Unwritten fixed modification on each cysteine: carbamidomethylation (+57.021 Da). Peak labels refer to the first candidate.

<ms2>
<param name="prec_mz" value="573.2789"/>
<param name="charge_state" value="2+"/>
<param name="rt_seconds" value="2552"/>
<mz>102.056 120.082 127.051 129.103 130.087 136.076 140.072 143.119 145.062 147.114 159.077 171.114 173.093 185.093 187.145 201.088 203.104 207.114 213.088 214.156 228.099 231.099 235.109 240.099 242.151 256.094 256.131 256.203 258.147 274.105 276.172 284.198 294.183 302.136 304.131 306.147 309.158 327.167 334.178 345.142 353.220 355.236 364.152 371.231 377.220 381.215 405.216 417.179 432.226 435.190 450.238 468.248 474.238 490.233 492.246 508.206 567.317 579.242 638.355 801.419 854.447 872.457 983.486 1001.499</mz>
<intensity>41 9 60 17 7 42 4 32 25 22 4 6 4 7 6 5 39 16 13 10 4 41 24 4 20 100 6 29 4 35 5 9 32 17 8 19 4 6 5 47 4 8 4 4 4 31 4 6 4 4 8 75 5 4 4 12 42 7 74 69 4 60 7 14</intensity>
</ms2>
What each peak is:
y1 +K	147.114
y2 +F	294.183
y3 +S	381.215
y4 +S	468.248
y5 +V	567.317
y6 +A	638.355
y7 +Y	801.419
y8 +A	872.457
y9 +E	1001.499
b1 +(+43.01)-T	145.062
b2 +E	274.105
b3 +A	345.142
b4 +Y	508.206
b5 +A	579.242
y1-H2O	129.103
y1-NH3	130.087
y2-H2O	276.172
y4-H2O	450.238
y8-H2O	854.447
y9-H2O	983.486
y9-H2O++	492.246
b2-H2O	256.094
int. AV-CO	143.119
int. AV	171.114
int. EA-CO	173.093
int. EA	201.088
int. AY-CO	207.114
int. AY	235.109
int. AVS	258.147
int. AYA	306.147
int. YAV	334.178
int. EAY	364.152
int. AYAV	405.216
int. EAYA	435.190
immonium E	102.056
immonium F	120.082
immonium Y	136.076
Top hit: (+43.01)-TEAYAVSSFK [99%]
Modifications: carbamylation on the N-terminus
Chemical formula: C51H76N12O18
Precursor error: +2.8 ppm
Matched intensity: 73%
Taxon: Homo sapiens
Measured neutral mass: 1144.543 Da

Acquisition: Sample species: Homo sapiens. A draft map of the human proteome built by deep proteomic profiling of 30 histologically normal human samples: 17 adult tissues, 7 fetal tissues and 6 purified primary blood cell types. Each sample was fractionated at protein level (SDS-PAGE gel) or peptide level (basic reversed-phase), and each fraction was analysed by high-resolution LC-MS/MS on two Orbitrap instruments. Peptides were generated by digestion with trypsin. The fragmentation method was HCD.